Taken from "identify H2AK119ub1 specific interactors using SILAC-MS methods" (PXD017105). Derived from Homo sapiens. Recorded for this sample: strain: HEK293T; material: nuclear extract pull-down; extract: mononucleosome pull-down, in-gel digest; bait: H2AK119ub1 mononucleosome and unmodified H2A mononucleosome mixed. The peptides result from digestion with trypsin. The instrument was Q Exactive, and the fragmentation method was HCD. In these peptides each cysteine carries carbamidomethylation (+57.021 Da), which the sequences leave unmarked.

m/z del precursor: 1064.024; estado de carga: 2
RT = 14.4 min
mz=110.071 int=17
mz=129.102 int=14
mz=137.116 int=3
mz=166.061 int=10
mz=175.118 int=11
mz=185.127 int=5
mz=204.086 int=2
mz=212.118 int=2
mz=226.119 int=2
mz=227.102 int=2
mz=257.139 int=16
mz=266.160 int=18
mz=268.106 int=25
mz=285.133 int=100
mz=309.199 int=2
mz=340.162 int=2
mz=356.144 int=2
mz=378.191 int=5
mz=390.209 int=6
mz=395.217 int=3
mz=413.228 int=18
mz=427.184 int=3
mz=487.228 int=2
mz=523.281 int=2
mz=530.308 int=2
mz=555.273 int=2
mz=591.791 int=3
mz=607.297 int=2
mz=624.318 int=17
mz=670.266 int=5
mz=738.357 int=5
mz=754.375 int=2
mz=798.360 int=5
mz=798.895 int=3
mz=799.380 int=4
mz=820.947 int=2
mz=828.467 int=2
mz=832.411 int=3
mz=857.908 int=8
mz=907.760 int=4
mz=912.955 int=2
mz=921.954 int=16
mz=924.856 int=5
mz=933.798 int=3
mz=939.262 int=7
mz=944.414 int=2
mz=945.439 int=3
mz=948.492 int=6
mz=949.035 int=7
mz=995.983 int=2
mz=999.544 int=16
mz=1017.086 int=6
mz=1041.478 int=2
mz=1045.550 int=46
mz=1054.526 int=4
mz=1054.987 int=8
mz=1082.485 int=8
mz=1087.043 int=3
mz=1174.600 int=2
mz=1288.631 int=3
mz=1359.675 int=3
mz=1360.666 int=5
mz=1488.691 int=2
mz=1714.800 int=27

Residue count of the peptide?
Number of residues: 19.

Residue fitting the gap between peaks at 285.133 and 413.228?
Here the gap is 128.095, a match for lysine (K) with its residue mass of 128.095.

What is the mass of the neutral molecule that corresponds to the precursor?
2126.033 Da, which is the difference m/z − 1.00728 multiplied by 2.

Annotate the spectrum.
y1 +R = 175.12 | y4 +GSA = 390.21 | y6 +PH = 624.32 | y7 +N = 738.36 | y9 +PL = 948.49 | y10 +P = 1045.55 | y10++ = 523.28 | y11 +E = 1174.60 | y12 +N = 1288.63 | y13 +A = 1359.68 | y14 +E = 1488.69 | y16 +PE = 1714.80 | y16++ = 857.91 | y17++ +K = 921.95 | b2 +FH = 285.13 | b3 +K = 413.23 | b9 = 1082.49 | y6-NH3 = 607.30 | y17-H2O++ = 912.96 | b3-H2O = 395.22 | a2 = 257.14 | internal-PE = 227.10 | internal-HK = 266.16 | internal-PEE = 356.14 | internal-PEEA = 427.18 | internal-PEEANE = 670.27 | Imm-H = 110.07

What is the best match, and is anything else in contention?
- FHKPEEANEPPLNPHGSAR (confident, 99%)

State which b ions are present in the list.
b2, b3 and b9.